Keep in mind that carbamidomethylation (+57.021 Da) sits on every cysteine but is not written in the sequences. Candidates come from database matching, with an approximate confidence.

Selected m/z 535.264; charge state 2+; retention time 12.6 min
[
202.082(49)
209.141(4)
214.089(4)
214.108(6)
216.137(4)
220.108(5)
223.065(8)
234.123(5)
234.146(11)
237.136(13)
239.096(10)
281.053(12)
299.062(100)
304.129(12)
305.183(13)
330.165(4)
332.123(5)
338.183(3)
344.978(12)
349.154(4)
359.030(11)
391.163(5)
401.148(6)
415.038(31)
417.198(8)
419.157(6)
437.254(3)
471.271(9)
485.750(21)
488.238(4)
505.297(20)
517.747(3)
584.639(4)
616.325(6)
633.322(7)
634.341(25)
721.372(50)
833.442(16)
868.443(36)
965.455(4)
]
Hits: {"SNFSEK(lac)ASK": "more likely than not"}
Observed mass: 1068.513 Da
Peak labels: 202.082: b2; 216.137: y2-H2O; 234.146: y2; 305.183: y3; 330.165: internal EK(lac); 332.123: b3-NH3; 349.154: b3; 417.198: internal SEK(lac); 419.157: b4-NH3; 488.238: internal SEK(lac)A; 505.297: y4; 616.325: y5-H2O; 634.341: y5; 721.372: y6; 868.443: y7; 965.455: y8-NH3

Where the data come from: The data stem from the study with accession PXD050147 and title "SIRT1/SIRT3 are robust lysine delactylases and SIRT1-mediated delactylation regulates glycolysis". Derived from Homo sapiens. Sample conditions: strain: HepG2; material: cells; health: hepatoblastoma; genotype: SIRT1 knockout; extract: lysine lactylation peptide enrichment (pan anti-Kla). Proteolytic enzyme: trypsin. Note that the data were acquired on Q Exactive HF with HCD fragmentation.